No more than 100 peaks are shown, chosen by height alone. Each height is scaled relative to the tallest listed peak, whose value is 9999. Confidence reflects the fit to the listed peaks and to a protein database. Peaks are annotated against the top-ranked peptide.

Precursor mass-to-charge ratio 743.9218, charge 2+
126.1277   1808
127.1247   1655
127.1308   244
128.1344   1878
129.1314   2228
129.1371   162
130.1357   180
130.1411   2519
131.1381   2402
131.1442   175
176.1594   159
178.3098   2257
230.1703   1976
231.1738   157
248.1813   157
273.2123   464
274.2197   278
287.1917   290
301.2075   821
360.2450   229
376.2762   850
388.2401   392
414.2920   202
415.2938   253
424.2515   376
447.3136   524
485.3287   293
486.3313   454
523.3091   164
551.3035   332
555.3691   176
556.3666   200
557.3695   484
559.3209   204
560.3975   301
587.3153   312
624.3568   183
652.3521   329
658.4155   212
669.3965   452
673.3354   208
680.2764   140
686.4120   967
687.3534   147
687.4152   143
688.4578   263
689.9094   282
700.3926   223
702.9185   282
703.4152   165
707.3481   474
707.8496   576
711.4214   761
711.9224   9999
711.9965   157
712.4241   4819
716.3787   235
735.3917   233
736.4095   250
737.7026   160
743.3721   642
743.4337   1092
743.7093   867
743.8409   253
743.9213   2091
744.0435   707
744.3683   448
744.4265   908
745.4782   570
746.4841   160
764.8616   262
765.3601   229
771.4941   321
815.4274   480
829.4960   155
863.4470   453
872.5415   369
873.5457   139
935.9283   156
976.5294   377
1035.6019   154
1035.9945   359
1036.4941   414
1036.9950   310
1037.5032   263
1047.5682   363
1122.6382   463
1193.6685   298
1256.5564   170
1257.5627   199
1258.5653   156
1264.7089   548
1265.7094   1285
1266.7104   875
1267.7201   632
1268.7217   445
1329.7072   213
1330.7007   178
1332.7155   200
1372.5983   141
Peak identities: 376.2762 -> y1, 447.3136 -> y2, 560.3975 -> y3, 688.4578 -> y4, 301.2075 -> b1, 388.2401 -> b2, 551.3035 -> b3, 652.3521 -> b4, 771.4941 -> y5-CH4SO, 872.5415 -> y6-CH4SO, 1035.6019 -> y7-CH4SO, 1122.6382 -> y8-CH4SO, 735.3917 -> b5-CH4SO, 863.4470 -> b6-CH4SO, 976.5294 -> b7-CH4SO, 1047.5682 -> b8-CH4SO, 273.2123 -> a1, 360.2450 -> a2, 523.3091 -> a3, 624.3568 -> a4, 711.9224 -> precursor-CH4SO²⁺, 743.9213 -> precursor²⁺, 230.1703 -> cleaved tag, 126.1277 -> tag reporter, 127.1247 -> tag reporter, 127.1308 -> tag reporter, 128.1344 -> tag reporter, 129.1314 -> tag reporter, 129.1371 -> tag reporter, 130.1357 -> tag reporter, 130.1411 -> tag reporter, 131.1381 -> tag reporter, 131.1442 -> tag reporter, 231.1738 -> cleaved tag+i, 712.4241 -> precursor-CH4SO²⁺+i, 744.4265 -> precursor²⁺+i, 873.5457 -> y6-CH4SO+i
Rank 1: [TMT6plex]-ASYTM[Oxidation]QLAK[TMT6plex]
Certainty: 0.90
Modifications: a TMT 6/10/11-plex tag on the N-terminus, oxidation on M5 and a TMT 6/10/11-plex tag on K9
Mass error: +1.6 ppm
Bonds covered: 8 of 8

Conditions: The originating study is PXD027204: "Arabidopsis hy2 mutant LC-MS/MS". This one is from Arabidopsis thaliana. The study asks how the phytochromobilin synthase gene HY2 takes part in the salt stress response of Arabidopsis. Seedlings of wild type (Col-4) and the hy2 mutant were treated with 200 mM NaCl or water (mock) for 5 h. Proteins were compared by TMT6-labelled quantitative proteomics with peptide pre-fractionation. The sample: strain: Col-4; material: seedlings; genotype: wild type; medium: half-strength Murashige and Skoog, 1% sucrose, agar; fraction: 5. The proteins had been digested by trypsin. Instrument: Orbitrap Fusion Lumos (fragmentation by HCD).